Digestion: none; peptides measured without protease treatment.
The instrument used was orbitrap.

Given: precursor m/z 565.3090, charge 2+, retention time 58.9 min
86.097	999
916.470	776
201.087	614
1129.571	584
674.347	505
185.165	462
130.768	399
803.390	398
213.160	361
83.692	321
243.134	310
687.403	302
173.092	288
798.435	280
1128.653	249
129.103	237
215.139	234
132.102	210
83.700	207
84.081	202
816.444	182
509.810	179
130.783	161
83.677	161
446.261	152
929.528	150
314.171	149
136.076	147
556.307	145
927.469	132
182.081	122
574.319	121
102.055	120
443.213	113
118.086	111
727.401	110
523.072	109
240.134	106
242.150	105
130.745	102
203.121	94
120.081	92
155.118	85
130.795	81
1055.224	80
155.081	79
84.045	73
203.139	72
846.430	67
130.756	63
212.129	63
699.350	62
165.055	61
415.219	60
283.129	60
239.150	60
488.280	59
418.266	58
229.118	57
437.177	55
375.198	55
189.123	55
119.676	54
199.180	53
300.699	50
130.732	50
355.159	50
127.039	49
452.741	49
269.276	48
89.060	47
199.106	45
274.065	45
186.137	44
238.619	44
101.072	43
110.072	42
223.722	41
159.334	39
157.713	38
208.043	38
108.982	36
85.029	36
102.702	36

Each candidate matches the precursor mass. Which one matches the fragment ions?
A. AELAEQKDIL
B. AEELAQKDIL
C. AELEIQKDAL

C; AELEIQKDAL.

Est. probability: 99%
Marked peaks:
132.102 y1
203.139 y2
446.261 y4
574.319 y5
687.403 y6
816.444 y7
929.528 y8
201.087 b2
314.171 b3
443.213 b4
927.469 b8
798.435 y7-18
173.092 a2
415.219 a4
84.045 immonium E-18
84.081 immonium K-17
86.097 immonium L/I
101.072 immonium Q
102.055 immonium E